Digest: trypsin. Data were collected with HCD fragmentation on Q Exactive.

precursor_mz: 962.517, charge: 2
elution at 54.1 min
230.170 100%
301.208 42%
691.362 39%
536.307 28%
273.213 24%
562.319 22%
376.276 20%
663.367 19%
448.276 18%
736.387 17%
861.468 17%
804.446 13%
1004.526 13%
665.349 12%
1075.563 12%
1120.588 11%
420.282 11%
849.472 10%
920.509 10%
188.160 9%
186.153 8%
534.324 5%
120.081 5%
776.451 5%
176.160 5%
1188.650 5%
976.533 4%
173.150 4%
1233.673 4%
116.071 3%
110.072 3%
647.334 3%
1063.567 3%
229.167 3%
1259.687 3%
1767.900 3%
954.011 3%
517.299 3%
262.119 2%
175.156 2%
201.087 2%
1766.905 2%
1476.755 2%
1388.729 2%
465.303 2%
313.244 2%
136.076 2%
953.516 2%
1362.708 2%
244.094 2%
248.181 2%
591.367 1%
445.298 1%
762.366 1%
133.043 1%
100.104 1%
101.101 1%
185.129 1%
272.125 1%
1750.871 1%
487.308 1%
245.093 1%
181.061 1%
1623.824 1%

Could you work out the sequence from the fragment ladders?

With m/z 962.517 and charge 2+, the precursor has a neutral mass of 1923.019 Da.

y-ion series, C-terminus onward, starting at 19.018 (water plus a proton):
y1 376.276: +357.258 = K(+229.16)
y2 536.307: +160.031 = C(+57.02)
y3 665.349: +129.042 = E
y4 736.387: +71.038 = A
y5 849.472: +113.085 = L/I
y6 920.509: +71.037 = A
y7 1063.567: +143.058 = E(+14.02)
y8 1120.588: +57.021 = G
y9 1233.673: +113.085 = L/I
y10 1362.708: +129.035 = E
y11 1476.755: +114.047 = N
y12 1623.824: +147.069 = F
Spacing between the final y ion and MH+: 300.20 = A with the terminal +229.16

b fragments, read from the N-terminus, starting with one proton (1.007):
b1 301.208: +300.201 = A with the terminal +229.16
b2 448.276: +147.068 = F
b3 562.319: +114.043 = N
b4 691.362: +129.043 = E
b5 804.446: +113.084 = L/I
b6 861.468: +57.022 = G
b7 1004.526: +143.058 = E(+14.02)
b8 1075.563: +71.037 = A
b9 1188.650: +113.087 = L/I
b10 1259.687: +71.037 = A
b11 1388.729: +129.042 = E
Mass difference, last b ion to MH+ minus H2O: 517.29 = tentatively C(+57.02) + K(+229.16), order unknown

So the match is [TMT6plex]-AFNELGE[Methyl]ALAEC[Carbamidomethyl]K[TMT6plex], and its mass works out to 1923.018 Da. Note that the steps do not separate L from I.

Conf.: 90%
Fragment ions:
- 376.276: y1
- 536.307: y2
- 665.349: y3
- 736.387: y4
- 849.472: y5
- 920.509: y6
- 1063.567: y7
- 1120.588: y8
- 1233.673: y9
- 1362.708: y10
- 1476.755: y11
- 1623.824: y12
- 301.208: b1
- 448.276: b2
- 562.319: b3
- 691.362: b4
- 804.446: b5
- 861.468: b6
- 1004.526: b7
- 1075.563: b8
- 1188.650: b9
- 1259.687: b10
- 1388.729: b11
- 647.334: y3-H2O
- 273.213: a1
- 420.282: a2
- 534.324: a3
- 663.367: a4
- 776.451: a5
- 976.533: a7
- 953.516: prec-H2O²⁺
- 954.011: prec-NH3²⁺
- 185.129: internal AL
- 201.087: internal GE[Methyl]
- 244.094: internal NE
- 262.119: internal FN
- 272.125: internal GE[Methyl]A
- 120.081: imm(F)
- 133.043: imm(C(cam))
- 230.170: intact tag